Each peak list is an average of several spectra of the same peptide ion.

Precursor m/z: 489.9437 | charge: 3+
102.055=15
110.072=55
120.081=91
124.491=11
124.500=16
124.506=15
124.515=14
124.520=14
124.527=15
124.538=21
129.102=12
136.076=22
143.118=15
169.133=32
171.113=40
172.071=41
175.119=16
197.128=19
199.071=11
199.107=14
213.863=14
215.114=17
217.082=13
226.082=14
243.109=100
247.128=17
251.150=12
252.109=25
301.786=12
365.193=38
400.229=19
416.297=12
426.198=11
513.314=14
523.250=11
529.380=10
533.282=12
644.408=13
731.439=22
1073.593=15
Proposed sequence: TPPVNDLSDIIRK (very likely, 90%)
PTMs: none
Monoisotopic mass: 1466.8093 Da
Share of listed intensity explained: 16%
Bonds covered: 6 of 12
Order not shown by the fragments: T1-P2, P3-V4, N5-L7, I11-K13
Peak identities:
102.055=15 [?]
110.072=55 [?]
120.081=91 [?]
124.491=11 [?]
124.500=16 [?]
124.506=15 [?]
124.515=14 [?]
124.520=14 [?]
124.527=15 [?]
124.538=21 [?]
129.102=12 [y1-H2O]
136.076=22 [?]
143.118=15 [?]
169.133=32 [?]
171.113=40 [a2]
172.071=41 [?]
175.119=16 [?]
197.128=19 [?]
199.071=11 [?]
199.107=14 [b2]
213.863=14 [?]
215.114=17 [?]
217.082=13 [?]
226.082=14 [?]
243.109=100 [?]
247.128=17 [?]
251.150=12 [?]
252.109=25 [?]
301.786=12 [?]
365.193=38 [?]
400.229=19 [?]
416.297=12 [y3]
426.198=11 [?]
513.314=14 [?]
523.250=11 [?]
529.380=10 [y4]
533.282=12 [?]
644.408=13 [y5]
731.439=22 [y6]
1073.593=15 [y9]

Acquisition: Species of origin: Escherichia coli. Fragmentation by HCD.